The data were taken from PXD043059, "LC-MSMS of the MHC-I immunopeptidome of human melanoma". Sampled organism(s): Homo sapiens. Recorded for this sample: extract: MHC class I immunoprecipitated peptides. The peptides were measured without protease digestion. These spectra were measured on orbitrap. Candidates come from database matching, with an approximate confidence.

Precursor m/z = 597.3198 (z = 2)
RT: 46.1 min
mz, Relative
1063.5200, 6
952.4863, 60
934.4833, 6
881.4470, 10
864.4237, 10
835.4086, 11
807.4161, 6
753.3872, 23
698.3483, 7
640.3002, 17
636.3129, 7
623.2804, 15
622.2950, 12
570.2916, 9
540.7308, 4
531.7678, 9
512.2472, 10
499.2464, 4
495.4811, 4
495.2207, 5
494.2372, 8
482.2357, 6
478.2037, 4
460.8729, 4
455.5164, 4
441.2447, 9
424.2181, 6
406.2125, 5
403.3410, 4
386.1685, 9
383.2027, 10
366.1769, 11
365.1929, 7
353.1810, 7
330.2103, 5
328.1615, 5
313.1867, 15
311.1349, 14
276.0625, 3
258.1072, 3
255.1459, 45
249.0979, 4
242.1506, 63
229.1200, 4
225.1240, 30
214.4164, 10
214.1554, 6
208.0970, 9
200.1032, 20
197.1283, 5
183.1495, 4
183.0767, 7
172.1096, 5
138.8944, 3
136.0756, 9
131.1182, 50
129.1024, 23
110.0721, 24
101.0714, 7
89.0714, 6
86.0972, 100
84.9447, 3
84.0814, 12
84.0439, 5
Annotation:
ion	m/z
y2	255.1459
y3	383.2027
y4	512.2472
y5	640.3002
y6	753.3872
y7	881.4470
y8	952.4863
b2	242.1506
b3	313.1867
b4	441.2447
y3-H2O	365.1929
y3-NH3	366.1769
y4-H2O	494.2372
y4-NH3	495.2207
y5-H2O	622.2950
y5-NH3	623.2804
y7-NH3	864.4237
y8-H2O	934.4833
y9-NH3	1063.5200
y9-H2O++	531.7678
b2-NH3	225.1240
b4-NH3	424.2181
a2	214.1554
internal-QA-CO	172.1096
internal-QA	200.1032
internal-QE	258.1072
internal-QAQ	328.1615
internal-QEQ	386.1685
imm(E-H2O)	84.0439
imm(L/I)	86.0972
imm(Q)	101.0714
imm(H)	110.0721
Hits: {"LQAQIQEQHV": 0.99}
Mods: none
Formula: C51H84N16O17
Calculated mass: 1192.6200 Da
Explained intensity: 69%
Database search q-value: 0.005
From protein: Vimentin (VIM, P08670)
Neutral mass: 1192.625 Da
Residues whose order the peaks leave open: L1-Q2, H9-V10